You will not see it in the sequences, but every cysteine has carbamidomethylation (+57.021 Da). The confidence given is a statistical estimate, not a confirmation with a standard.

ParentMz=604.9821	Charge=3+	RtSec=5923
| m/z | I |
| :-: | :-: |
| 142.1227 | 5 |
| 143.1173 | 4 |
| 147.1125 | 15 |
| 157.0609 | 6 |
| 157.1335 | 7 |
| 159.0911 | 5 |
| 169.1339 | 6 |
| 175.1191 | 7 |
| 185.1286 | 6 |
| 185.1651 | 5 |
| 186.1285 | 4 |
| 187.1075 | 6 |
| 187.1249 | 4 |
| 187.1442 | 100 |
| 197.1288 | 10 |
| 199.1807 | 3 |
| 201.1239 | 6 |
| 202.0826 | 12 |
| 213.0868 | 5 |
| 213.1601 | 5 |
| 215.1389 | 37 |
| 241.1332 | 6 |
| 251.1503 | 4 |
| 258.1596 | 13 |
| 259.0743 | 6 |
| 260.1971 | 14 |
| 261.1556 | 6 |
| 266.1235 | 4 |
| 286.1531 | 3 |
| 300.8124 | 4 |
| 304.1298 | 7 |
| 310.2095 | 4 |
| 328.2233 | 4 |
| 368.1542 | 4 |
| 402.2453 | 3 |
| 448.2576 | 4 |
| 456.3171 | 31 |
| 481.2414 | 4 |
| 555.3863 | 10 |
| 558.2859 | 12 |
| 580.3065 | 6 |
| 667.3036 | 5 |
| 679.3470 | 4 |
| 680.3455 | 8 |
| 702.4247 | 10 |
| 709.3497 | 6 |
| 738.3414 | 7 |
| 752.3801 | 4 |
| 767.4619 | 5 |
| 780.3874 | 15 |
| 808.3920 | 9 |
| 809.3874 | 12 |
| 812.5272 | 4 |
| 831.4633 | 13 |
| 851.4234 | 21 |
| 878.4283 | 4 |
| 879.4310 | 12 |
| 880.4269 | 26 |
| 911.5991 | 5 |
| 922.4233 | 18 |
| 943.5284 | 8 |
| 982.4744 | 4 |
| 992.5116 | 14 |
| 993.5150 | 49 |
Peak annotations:
mz,ion
187.1442,a(2)
215.1389,b(2)
456.3171,y(4)
851.4234,b(8)
780.3874,b(7)
147.1125,y(1)
260.1971,y(2)
831.4633,y(7)
197.1288,b(2)-18
702.4247,y(6)
555.3863,y(5)
709.3497,b(6)
580.3065,b(5)
185.1651,int(VL-28)
213.1601,int(VL)
767.4619,y(7)-64
481.2414,b(4)
368.1542,int(TEH)
310.2095,int(PVL)
Ranked matches:
- ITEHVEAAMEM[Oxidation]VPVLK | 99%
Mods: oxidation on M11
Formula: C79H133N19O25S2
Mass error: +4.6 ppm
Bond coverage: 12 of 15
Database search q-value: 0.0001
From protein: Dimethylglycine dehydrogenase, mitochondrial (Dmgdh, Q63342)
Taxon: Rattus norvegicus

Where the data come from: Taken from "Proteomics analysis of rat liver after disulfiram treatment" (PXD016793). Species of origin: Rattus norvegicus. The sample: strain: Sprague-Dawley; material: liver; treatment: disulfiram; dose: 100 mg/kg body weight; medium: standard diet; time: 12 weeks. Proteolytic enzyme: trypsin. Acquisition: HCD on Q Exactive.